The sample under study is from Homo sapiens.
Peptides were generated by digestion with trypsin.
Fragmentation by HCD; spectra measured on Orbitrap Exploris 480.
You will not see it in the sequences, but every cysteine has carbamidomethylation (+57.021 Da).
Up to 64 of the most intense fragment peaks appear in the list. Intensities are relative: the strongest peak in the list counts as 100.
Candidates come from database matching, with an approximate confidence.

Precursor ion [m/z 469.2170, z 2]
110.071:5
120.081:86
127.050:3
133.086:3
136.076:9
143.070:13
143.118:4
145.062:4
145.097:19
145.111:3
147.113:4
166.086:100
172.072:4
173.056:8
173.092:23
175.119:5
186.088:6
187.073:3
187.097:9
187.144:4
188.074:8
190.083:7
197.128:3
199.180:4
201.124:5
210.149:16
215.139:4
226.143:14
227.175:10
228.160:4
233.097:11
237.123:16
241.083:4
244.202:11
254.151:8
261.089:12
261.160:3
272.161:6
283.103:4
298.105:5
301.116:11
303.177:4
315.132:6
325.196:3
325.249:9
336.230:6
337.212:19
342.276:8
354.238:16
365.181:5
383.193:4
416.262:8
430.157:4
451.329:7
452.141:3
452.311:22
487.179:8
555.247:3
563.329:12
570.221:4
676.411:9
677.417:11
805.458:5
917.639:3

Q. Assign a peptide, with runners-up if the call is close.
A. DGQEGITAF (confidence 99%)

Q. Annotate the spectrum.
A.
166.086  y1
237.123  y2
173.056  b2
301.116  b3
430.157  b4
487.179  b5
283.103  b3-H2O
145.062  a2
254.151  internal GIT-H2O
272.161  internal GIT
315.132  internal GQE
120.081  imm F

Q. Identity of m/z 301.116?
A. Ion: b3. m/z: 301.116. Corresponds to the first 3 residues (DGQ), charge 1+.